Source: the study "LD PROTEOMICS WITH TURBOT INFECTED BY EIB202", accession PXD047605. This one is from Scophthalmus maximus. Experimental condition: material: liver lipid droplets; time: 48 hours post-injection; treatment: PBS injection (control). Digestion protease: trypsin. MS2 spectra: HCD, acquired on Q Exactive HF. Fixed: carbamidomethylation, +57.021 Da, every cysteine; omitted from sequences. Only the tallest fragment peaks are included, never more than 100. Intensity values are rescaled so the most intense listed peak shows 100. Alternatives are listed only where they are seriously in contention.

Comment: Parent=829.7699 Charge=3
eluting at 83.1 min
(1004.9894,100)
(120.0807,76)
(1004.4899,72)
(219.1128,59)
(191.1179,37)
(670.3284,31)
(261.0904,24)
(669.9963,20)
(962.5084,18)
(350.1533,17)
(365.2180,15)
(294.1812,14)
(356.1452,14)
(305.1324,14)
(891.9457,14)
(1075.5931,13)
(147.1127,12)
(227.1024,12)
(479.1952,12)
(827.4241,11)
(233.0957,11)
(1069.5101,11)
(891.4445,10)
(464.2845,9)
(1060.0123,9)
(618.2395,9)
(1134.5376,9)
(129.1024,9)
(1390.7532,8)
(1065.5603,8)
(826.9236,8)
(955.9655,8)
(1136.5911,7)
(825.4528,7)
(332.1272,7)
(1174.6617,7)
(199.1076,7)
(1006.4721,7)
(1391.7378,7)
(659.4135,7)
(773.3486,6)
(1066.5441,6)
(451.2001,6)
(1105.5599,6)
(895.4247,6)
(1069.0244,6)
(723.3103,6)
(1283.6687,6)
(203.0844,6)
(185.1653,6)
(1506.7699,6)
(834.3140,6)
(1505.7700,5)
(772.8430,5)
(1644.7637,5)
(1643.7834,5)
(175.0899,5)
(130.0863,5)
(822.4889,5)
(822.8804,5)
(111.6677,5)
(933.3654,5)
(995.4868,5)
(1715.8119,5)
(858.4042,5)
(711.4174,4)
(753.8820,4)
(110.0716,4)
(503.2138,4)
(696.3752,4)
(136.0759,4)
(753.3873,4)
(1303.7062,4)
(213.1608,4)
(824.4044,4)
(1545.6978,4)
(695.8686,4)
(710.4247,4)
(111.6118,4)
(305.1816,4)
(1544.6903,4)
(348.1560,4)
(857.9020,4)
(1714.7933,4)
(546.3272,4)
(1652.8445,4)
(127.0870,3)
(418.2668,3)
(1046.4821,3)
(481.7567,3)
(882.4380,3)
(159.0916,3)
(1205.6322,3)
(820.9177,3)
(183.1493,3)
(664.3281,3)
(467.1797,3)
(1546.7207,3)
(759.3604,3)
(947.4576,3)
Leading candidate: VLFDTTM(ox)APLVFADQYLQLSAK (firm)
Calculated mass: 2486.2767 Da
Intensity explained: 17%
Bond coverage: 11 of 21
Order not fixed by the main ion series: V1-L2, F3-A8, P9-L10, D14-Y16, S20-A21
Peak annotations:
- imm F, 120.0807
- y1-H2O, 129.1024
- y1-NH3, 130.0863
- imm Y, 136.0759
- y1, 147.1127
- a2, 185.1653
- b2, 213.1608
- y3, 305.1816
- y4, 418.2668
- y5, 546.3272
- y6, 659.4135
- b8, 895.4247
- y9, 1065.5603
- b10, 1105.5599
- y10, 1136.5911
- y11, 1283.6687
Probable second peptide in the scan: FAMEPEEFDSEVLHDFVVAFK (3+, m/z 829.39): b2 219.1128, y2 294.1812, b3 350.1533, y3 365.2180, y4 464.2845, b4 479.1952, y6 710.4247, y7 825.4528, y8 962.5084, y9 1075.5931, y10 1174.6617, y11 1303.7062, y13 1505.7700, y14 1652.8445